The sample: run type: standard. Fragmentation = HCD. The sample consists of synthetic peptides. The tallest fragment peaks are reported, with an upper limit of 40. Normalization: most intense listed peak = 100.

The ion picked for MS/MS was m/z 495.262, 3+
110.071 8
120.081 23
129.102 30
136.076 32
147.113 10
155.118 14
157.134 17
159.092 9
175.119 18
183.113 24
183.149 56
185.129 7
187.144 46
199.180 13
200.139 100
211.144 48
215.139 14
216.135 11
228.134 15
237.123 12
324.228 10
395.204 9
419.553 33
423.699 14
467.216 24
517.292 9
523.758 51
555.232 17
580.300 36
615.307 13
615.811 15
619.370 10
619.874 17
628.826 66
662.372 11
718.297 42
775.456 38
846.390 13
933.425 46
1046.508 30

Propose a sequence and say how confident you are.
NLPLLSKYC(cam)GYR
Est. probability: 99%
Competing matches: none in contention

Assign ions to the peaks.
Imm-Y at 136.076; y1 at 175.119; LP-CO internal at 183.149; a2 at 200.139; LP internal at 211.144; SK internal at 216.135; b2 at 228.134; LPL internal at 324.228; y3 at 395.204; y10+++ at 419.553; y6++ at 423.699; y7++ at 467.216; y8++ at 523.758; y4 at 555.232; y9++ at 580.300; y10++ at 628.826; y5 at 718.297; y6 at 846.390; y7 at 933.425; y8 at 1046.508